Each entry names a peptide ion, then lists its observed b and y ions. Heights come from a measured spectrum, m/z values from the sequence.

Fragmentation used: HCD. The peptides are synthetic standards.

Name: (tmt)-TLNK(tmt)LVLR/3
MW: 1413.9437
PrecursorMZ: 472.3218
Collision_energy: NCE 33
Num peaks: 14
175.119 80 y1
288.203 4 y2
331.218 8 b1
387.271 4 y3
429.310 3 y5^2+
444.302 13 b2
458.305 80 b4^2+
486.332 7 y6^2+
500.355 5 y4
514.847 74 b5^2+
542.874 18 y7^2+
558.345 2 b3
564.381 100 b6^2+
620.923 61 b7^2+

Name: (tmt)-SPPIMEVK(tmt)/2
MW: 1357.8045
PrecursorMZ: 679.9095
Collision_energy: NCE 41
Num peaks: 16
317.202 100 b1
376.276 89 y1
414.255 7 b2
473.286 6 y6^2+
475.344 69 y2
511.308 2 b3
521.812 28 y7^2+
604.387 50 y3
624.392 18 b4
735.427 84 y4
755.432 11 b5
848.511 24 y5
884.475 20 b6
945.564 41 y6
983.543 4 b7
1042.617 50 y7

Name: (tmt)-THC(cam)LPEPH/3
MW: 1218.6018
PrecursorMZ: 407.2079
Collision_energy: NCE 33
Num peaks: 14
156.077 42 y1
234.642 13 b2^2+
240.116 6 y4^2+
253.130 100 y2
314.657 47 b3^2+
331.218 16 b1
371.199 11 b4^2+
382.172 3 y3
468.277 61 b2
479.225 17 y4
484.247 3 b6^2+
592.309 3 y5
628.307 22 b3
741.392 10 b4

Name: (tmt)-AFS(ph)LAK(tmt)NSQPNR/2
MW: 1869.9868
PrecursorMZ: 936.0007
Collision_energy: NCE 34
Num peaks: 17
175.119 48 y1
289.162 4 y2
301.207 100 b1
386.215 94 y3
448.276 68 b2
514.273 20 y4
536.807 7 y7^2+
572.325 9 y8^2+
601.305 29 y5
628.867 33 y9^2+
712.366 7 y10^2+
715.348 40 y6
848.945 13 b11^2+
1072.606 21 y7
1143.643 19 y8
1256.727 27 y9
1270.696 4 b7

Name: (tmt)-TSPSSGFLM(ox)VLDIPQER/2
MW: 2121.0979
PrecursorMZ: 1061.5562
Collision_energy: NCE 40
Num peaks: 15
175.119 32 y1
304.162 4 y2
331.218 32 b1
418.250 26 b2
432.220 2 y3
529.273 31 y4
602.335 6 b4
642.357 100 y5
689.367 6 b5
746.388 14 b6
757.384 3 y6
870.468 4 y7
893.457 15 b7
969.536 4 y8
1006.541 7 b8

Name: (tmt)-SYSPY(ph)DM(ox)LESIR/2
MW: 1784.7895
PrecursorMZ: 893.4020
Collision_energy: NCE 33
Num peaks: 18
175.119 55 y1
288.203 15 y2
317.202 53 b1
375.235 57 y3
480.266 70 b2
504.278 12 y4
567.298 100 b3
610.257 4 y9^2+
617.362 12 y5
764.397 26 y6
907.380 6 b5
1022.407 41 b6
1169.442 7 b7
1219.506 17 y9
1306.538 11 y10
1411.569 5 b9
1469.602 5 y11
1611.685 3 b11

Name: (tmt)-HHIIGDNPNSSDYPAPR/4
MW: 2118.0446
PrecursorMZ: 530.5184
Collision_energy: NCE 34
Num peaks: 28
175.119 7 y1
220.634 17 y4^2+
252.648 18 b2^2+
272.172 13 y2
302.166 5 y5^2+
309.190 28 b3^2+
343.209 11 y3
365.732 12 b4^2+
367.229 18 b1
394.242 5 b5^2+
438.897 4 b10^3+
440.262 100 y4
451.756 24 b6^2+
504.288 38 b2
508.777 78 b7^2+
557.304 6 b8^2+
603.325 38 y5
614.325 7 b9^2+
617.372 19 b3
657.841 2 b10^2+
718.352 16 y6
730.456 9 b4
758.871 8 b12^2+
805.384 12 y7
892.416 15 y8
902.505 6 b6
1006.459 2 y9
1016.547 10 b7

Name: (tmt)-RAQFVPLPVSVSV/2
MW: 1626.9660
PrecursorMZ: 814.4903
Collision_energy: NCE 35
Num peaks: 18
118.086 3 y1
205.118 37 y2
386.271 4 b1
391.219 5 y4
464.782 57 b6^2+
521.324 100 b7^2+
569.850 50 b8^2+
587.340 31 y6
619.385 70 b9^2+
662.901 78 b10^2+
712.435 16 b11^2+
732.435 13 b4
755.951 13 b12^2+
831.504 49 b5
928.557 7 b6
1041.641 86 b7
1237.762 12 b9
1324.794 13 b10